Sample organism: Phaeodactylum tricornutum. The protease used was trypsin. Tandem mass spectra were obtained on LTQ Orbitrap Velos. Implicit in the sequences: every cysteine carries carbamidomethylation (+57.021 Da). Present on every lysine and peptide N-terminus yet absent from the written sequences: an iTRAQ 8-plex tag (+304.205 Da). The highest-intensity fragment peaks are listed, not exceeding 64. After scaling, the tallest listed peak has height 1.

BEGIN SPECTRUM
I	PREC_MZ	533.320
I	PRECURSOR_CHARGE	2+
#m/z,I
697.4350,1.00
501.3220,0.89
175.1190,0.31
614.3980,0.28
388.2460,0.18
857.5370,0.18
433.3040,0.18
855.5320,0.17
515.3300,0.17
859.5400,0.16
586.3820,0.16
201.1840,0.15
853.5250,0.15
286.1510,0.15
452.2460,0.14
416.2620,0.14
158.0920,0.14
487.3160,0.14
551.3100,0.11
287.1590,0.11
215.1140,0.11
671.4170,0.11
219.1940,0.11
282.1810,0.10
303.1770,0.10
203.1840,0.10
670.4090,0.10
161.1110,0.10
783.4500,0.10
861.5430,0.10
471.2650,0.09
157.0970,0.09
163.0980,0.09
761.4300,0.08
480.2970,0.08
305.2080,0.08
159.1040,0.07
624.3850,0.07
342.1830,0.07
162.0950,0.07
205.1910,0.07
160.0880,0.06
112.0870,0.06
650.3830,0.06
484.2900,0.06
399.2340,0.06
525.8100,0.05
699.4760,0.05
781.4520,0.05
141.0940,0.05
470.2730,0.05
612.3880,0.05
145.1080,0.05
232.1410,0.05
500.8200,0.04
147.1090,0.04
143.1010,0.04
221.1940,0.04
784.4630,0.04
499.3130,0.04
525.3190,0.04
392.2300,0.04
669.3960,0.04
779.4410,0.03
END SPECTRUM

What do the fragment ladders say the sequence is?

For precursor m/z 533.320 and charge 2+: neutral mass 1064.625 Da.

y-ion series, C-terminus onward, starting at 19.018 (water plus a proton):
y1 175.1190: +156.1012 = R
y2 232.1410: +57.0220 = G
y3 303.1770: +71.0360 = A
y4 416.2620: +113.0850 = L/I
y5 515.3300: +99.0680 = V
y6 614.3980: +99.0680 = V
From the final y ion to the full peptide (MH+): 451.23 = M(+15.99) with the terminal +304.21

The b ladder begins at 1.007 (a proton) and is read from the N-terminus:
b1 452.2460: +451.2387 = M(+15.99) with the terminal +304.21
b2 551.3100: +99.0640 = V
b3 650.3830: +99.0730 = V

The peptide that matches is M(+15.99)VVIAGR, with a calculated mass of 1064.632 Da. Telling L from I takes more than these masses.

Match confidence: 99%
Fragment matches: 112.09: imm R-NH3 | 158.09: y(1)-NH3 | 175.12: y(1) | 215.11: y(2)-NH3 | 232.14: y(2) | 286.15: y(3)-NH3 | 303.18: y(3) | 399.23: y(4)-NH3 | 416.26: y(4) | 452.25: b(1) | 487.32: b(2)-CH4SO | 501.32: p-CH4SO^2 | 515.33: y(5) | 551.31: b(2) | 586.38: b(3)-CH4SO | 614.40: y(6) | 650.38: b(3)